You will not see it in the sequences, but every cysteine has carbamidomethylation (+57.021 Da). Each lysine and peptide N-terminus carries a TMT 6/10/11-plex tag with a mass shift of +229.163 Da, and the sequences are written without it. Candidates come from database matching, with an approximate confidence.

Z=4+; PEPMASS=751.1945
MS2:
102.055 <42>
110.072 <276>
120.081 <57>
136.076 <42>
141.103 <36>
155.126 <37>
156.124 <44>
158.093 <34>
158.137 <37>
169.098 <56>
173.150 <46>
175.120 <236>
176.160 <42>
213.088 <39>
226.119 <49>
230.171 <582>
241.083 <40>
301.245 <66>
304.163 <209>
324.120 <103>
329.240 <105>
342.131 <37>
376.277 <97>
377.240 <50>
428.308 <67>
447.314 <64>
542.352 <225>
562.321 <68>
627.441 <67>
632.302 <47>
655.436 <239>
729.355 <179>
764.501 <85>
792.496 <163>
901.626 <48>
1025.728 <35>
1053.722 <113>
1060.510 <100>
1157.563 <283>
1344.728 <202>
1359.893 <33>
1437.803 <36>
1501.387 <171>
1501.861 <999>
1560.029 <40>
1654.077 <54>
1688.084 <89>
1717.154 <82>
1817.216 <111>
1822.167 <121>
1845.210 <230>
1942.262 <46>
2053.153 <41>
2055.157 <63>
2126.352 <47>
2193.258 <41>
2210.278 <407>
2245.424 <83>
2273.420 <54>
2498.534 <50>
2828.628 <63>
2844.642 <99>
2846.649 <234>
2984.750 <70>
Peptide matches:
1) VVNLHPLKKQPPSFPGAAEER, probability 0.99
Modifications: only the fixed ones | Formula: C129[13C]12H228N33[15N]3O35 | Precursor mass error: +0.2 ppm | Explained intensity: 60% | Bonds covered: 15 of 20 | From protein: General transcription factor 3C polypeptide 1 (GTF3C1, Q12789) | Organism: Homo sapiens | Precursor neutral mass: 3000.749 Da | Order not shown by the fragments: P6-K8, P12-S13, G16-A17, A18-E19
Assignments:
| m/z | ion |
|---|---|
| 102.055 | E immonium |
| 110.072 | H immonium |
| 120.081 | F immonium |
| 158.093 | y1-NH3 |
| 175.120 | y1 |
| 226.119 | int(QP) |
| 230.171 | cleaved tag |
| 301.245 | a1 |
| 304.163 | y2 |
| 329.240 | b1 |
| 428.308 | b2 |
| 542.352 | b3 |
| 627.441 | a4 |
| 632.302 | y6 |
| 655.436 | b4 |
| 729.355 | y7 |
| 764.501 | a5 |
| 792.496 | b5 |
| 1053.722 | int(PLKKQ) |
| 1060.510 | y10 |
| 1157.563 | y11 |
| 1359.893 | b8 |
| 1501.387 | p(2+) |
| 1717.154 | b9 |
| 1817.216 | a10 |
| 1845.210 | b10 |
| 1942.262 | b11 |
| 2126.352 | b13 |
| 2193.258 | y16-NH3 |
| 2210.278 | y16 |
| 2245.424 | a14 |
| 2273.420 | b14 |
| 2498.534 | b17 |

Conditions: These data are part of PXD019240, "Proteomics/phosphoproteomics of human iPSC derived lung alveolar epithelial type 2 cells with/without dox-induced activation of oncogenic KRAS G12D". Derived from Homo sapiens. Experimental condition: strain: iPSC line with NKX2-1 GFP and SFTPC tdTomato reporters; material: iPSC-derived alveolar epithelial type 2 cells; genotype: doxycycline-inducible KRAS G12D in AAVS1; extract: whole proteome; tmt mix: doxycycline vs vehicle. The enzyme used for digestion was trypsin. Spectra were acquired on Q Exactive HF-X. Where isotope peaks gave a fragment's charge, it was converted to its singly charged m/z.